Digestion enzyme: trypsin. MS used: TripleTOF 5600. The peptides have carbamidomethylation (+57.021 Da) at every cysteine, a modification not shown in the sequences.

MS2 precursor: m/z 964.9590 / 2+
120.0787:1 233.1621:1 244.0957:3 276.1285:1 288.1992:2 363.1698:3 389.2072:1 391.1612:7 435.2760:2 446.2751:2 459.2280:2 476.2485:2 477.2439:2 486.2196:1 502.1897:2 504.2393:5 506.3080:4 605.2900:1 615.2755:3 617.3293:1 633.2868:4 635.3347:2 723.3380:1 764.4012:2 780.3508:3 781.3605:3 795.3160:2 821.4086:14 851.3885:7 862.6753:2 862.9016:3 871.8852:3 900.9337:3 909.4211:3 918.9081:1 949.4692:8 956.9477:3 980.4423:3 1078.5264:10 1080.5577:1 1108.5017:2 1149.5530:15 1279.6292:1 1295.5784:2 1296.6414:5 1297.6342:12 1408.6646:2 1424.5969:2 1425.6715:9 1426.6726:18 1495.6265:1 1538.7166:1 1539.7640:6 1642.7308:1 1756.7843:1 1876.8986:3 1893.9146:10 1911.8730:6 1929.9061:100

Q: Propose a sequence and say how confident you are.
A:
1. N(deam)GAFIEFAEQGEEAFLR	0.98

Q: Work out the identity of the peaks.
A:
120.0787 → Imm-F
244.0957 → b3
288.1992 → y2
391.1612 → b4
435.2760 → y3
476.2485 → a5
504.2393 → b5
506.3080 → y4
605.2900 → a6
615.2755 → b6-H2O
617.3293 → y5-H2O
633.2868 → b6
764.4012 → y6
780.3508 → b7
821.4086 → y7
851.3885 → b8
949.4692 → y8
980.4423 → b9
1078.5264 → y9
1108.5017 → b10
1149.5530 → y10
1296.6414 → y11
1408.6646 → y12-NH3
1425.6715 → y12